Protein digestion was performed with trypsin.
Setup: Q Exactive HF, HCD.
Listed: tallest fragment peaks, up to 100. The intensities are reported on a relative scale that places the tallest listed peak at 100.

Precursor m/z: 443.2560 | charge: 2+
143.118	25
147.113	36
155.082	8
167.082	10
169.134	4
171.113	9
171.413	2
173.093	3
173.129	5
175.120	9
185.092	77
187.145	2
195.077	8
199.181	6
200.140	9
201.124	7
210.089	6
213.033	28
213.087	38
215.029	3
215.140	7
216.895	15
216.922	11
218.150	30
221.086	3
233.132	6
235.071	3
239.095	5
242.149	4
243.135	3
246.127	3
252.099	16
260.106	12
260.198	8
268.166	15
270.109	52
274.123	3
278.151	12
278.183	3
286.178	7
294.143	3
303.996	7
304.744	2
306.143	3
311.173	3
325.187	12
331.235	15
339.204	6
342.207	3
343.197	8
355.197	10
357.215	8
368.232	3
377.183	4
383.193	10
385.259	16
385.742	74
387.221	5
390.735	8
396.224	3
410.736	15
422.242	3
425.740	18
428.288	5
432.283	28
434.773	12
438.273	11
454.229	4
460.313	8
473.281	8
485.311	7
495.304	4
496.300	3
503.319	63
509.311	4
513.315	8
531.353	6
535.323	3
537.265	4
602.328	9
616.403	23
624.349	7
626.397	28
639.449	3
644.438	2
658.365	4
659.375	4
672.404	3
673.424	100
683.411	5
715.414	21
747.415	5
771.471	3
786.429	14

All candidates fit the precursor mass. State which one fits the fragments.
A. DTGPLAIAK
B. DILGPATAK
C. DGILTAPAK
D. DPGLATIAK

DPGLATIAK, listed as D. For the b and y ions, the match counts are 4 for A, 4 for B, 3 for C and 12 for D.

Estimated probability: 0.99
Annotation: int GL-CO = 143.118; y1 = 147.113; int PG = 155.082; int GL = 171.113; int AT = 173.093; a2 = 185.092; int TI-CO = 187.145; b2-H2O = 195.077; y2-H2O = 200.140; y2-NH3 = 201.124; b2 = 213.087; int TI = 215.140; y2 = 218.150; int GLA = 242.149; b3-H2O = 252.099; int PGL = 268.166; b3 = 270.109; int LAT = 286.178; y3 = 331.235; int PGLA = 339.204; int GLAT = 343.197; a4 = 355.197; int ATIA = 357.215; b4 = 383.193; y8^2 = 385.742; y4 = 432.283; b5 = 454.229; y5-H2O = 485.311; y5 = 503.319; b6-H2O = 537.265; y6 = 616.403; y7 = 673.424